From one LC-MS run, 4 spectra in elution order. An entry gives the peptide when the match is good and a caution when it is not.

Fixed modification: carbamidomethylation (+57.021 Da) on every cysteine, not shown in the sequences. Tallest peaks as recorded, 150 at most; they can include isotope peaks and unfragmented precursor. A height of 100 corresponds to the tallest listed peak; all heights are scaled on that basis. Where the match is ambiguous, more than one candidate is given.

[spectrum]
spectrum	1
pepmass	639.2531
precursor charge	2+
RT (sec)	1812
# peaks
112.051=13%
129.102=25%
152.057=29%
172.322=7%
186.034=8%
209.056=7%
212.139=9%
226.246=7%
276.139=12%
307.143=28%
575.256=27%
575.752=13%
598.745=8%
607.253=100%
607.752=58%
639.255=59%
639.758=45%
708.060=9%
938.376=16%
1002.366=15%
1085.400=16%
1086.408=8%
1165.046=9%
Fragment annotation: none made
Peptide call: none found

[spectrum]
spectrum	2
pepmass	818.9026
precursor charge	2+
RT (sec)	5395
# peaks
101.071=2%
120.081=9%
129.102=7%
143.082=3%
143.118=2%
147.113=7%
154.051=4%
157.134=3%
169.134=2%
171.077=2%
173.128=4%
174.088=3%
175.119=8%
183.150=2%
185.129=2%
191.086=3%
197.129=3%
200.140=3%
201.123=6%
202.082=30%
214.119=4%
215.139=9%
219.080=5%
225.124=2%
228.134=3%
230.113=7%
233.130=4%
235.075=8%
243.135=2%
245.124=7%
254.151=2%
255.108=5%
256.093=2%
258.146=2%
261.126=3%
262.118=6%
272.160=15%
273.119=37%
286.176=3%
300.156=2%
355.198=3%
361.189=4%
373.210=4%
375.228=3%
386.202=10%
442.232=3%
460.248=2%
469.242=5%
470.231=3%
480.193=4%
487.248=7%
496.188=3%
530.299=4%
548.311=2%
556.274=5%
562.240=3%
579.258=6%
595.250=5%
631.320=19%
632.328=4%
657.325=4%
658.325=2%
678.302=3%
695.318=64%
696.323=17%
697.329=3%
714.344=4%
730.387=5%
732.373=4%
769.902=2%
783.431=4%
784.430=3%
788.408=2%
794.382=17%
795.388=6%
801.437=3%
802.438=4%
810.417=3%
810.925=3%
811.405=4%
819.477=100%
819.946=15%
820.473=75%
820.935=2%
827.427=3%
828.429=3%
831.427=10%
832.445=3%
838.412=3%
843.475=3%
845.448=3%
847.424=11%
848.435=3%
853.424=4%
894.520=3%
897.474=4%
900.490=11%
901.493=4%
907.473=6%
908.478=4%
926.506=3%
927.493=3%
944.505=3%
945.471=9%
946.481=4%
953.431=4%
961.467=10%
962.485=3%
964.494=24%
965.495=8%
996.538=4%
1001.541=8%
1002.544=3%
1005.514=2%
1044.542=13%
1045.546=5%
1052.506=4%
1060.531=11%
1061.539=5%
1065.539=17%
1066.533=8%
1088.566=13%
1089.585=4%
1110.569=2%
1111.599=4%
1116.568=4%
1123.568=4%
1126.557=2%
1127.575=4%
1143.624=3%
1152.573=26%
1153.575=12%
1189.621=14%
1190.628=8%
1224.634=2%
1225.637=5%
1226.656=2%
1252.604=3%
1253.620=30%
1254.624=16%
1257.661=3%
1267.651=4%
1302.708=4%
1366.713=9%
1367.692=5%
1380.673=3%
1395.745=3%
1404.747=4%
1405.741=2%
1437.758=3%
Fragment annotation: none made
Peptide call: unknown

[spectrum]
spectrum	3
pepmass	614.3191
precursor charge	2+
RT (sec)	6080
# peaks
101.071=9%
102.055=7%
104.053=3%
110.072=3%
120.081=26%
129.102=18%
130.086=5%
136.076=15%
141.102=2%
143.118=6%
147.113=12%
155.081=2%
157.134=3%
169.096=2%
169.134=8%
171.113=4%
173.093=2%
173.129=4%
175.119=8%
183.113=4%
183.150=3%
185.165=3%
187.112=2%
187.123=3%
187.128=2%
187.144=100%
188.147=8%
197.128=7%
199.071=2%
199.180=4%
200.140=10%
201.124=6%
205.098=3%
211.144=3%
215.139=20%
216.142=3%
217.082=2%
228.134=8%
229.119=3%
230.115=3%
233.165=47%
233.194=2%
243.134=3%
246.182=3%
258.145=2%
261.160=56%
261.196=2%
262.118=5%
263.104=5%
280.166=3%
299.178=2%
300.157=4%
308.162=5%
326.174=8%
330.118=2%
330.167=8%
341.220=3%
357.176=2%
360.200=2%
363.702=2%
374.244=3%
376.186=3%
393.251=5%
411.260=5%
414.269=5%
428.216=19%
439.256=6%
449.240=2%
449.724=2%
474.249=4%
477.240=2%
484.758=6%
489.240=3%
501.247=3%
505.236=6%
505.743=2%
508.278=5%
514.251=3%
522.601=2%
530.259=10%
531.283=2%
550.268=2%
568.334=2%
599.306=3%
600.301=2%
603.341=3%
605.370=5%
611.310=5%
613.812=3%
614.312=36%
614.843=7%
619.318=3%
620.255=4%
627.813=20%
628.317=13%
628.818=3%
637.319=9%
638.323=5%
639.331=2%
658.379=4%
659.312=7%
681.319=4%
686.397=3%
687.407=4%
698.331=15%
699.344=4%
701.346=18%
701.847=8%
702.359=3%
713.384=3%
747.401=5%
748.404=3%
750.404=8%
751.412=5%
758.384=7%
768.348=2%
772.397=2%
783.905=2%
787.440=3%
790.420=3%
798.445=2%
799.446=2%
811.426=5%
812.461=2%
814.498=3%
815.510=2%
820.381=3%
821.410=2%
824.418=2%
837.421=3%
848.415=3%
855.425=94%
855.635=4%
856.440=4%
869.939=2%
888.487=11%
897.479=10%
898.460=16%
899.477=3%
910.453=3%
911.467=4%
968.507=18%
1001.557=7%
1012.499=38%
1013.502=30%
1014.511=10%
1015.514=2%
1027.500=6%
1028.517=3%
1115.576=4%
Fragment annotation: none made
Peptide call: unknown
Seems to contain ions of: LFIPVEYGYK [z=2] - 147.113 [y1]; 261.160 [b2]; 374.244 [b3]; 530.259 [y4]; 855.425 [y7]; 968.507 [y8]; 1115.576 [y9]

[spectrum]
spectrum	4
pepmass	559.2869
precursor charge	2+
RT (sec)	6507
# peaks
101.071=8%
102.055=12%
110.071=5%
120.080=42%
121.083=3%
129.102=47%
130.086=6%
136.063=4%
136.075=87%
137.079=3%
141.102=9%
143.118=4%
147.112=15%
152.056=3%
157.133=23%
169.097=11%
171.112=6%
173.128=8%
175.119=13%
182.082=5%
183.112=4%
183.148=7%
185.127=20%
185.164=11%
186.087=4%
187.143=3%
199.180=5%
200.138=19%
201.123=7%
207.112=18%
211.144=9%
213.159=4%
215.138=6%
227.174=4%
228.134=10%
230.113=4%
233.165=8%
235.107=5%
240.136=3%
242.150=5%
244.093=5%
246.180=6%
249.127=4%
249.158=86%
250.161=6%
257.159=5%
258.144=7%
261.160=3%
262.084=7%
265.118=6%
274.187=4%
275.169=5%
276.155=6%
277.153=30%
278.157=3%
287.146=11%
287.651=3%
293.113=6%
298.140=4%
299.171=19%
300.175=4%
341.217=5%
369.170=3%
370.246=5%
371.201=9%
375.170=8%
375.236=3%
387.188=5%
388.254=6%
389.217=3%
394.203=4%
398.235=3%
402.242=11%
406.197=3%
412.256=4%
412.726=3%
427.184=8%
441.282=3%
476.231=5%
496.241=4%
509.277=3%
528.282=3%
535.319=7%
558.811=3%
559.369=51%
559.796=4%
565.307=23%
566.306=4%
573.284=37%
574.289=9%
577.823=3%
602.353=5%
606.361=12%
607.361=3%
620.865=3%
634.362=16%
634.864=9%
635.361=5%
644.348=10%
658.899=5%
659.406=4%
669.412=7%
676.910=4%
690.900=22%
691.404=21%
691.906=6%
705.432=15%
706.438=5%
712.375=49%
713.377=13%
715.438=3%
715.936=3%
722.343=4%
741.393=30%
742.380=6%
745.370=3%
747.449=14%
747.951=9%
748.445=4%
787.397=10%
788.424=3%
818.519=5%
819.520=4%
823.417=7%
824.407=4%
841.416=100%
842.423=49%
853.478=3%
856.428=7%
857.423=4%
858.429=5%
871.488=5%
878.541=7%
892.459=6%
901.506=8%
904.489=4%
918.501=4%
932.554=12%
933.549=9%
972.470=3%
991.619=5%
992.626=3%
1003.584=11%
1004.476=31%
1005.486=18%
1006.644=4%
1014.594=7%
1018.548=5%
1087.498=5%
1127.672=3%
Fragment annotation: 175.119 [y1]; 274.187 [y2]; 402.242 [y3]; 565.307 [y4]; 712.375 [y5]; 841.416 [y6]; 1004.476 [y7]; 277.153 [b2]; 406.197 [b3]; 257.159 [y2-17]; 823.417 [y6-18]; 249.158 [a2]; 101.071 [immonium Q]; 102.055 [immonium E]; 120.080 [immonium F]; 136.075 [immonium Y]; 121.083 [immonium F 13C]; 137.079 [immonium Y 13C]; 250.161 [a2 13C]; 278.157 [b2 13C]; 566.306 [y4 13C]; 713.377 [y5 13C]; 842.423 [y6 13C]; 1005.486 [y7 13C]
Peptide call: LYEFYQVR (98%)
Monoisotopic mass: 1116.5604 Da
Error: -1.0 ppm
Cleavages seen: 7 of 7
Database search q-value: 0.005
Further peaks fit a co-eluting peptide: IANLVAFLQK [z=2] - 147.112 [y1]; 185.127 [b2]; 275.169 [y2]; 299.171 [b3]; 388.254 [y3]; 412.256 [b4]; 535.319 [y4]; 606.361 [y5]; 932.554 [y8]; 1003.584 [y9]

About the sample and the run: Protein cleavage by trypsin. The peptide ions were fragmented by HCD; the mass spectrometer was Orbitrap Exploris 480.